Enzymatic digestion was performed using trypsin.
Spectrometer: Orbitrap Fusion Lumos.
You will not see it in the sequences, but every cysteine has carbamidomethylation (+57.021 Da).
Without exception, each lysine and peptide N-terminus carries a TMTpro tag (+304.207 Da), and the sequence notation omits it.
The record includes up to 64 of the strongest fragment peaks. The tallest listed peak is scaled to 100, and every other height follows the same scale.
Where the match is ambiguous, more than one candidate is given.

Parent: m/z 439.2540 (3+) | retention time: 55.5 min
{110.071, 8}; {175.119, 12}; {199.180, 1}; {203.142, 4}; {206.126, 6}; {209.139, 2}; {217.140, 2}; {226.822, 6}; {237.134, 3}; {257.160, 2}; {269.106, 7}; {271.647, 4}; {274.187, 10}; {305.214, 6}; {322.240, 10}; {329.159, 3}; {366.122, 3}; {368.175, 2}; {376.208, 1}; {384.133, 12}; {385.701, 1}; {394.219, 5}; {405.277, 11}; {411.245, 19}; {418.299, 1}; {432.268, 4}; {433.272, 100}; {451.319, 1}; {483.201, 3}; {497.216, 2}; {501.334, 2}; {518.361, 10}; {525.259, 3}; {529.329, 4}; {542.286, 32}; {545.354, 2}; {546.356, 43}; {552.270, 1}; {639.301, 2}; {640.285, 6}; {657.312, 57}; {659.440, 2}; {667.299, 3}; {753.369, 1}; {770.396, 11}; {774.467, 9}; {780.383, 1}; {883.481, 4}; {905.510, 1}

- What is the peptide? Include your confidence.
  QLIDMHVR [0.99]

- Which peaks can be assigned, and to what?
  110.071  immonium H
175.119  y1
206.126  y3 2+
209.139  int(HV-CO)
237.134  int(HV)
257.160  y2-NH3
269.106  int(MH)
271.647  y4 2+
274.187  y2
305.214  whole tag
329.159  y5 2+
368.175  int(MHV)
384.133  int(DMH)
385.701  y6 2+
394.219  y3-NH3
405.277  a1
411.245  y3
433.272  b1
483.201  int(DMHV)
497.216  int(IDMH)
518.361  a2
525.259  y4-NH3
529.329  b2-NH3
542.286  y4
546.356  b2
639.301  y5-H2O
640.285  y5-NH3
657.312  y5
659.440  b3
753.369  y6-NH3
770.396  y6
774.467  b4
883.481  y7
905.510  b5

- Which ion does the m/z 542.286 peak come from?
  m/z 542.286, ion y4, the last 4 residues (MHVR), charge 1+.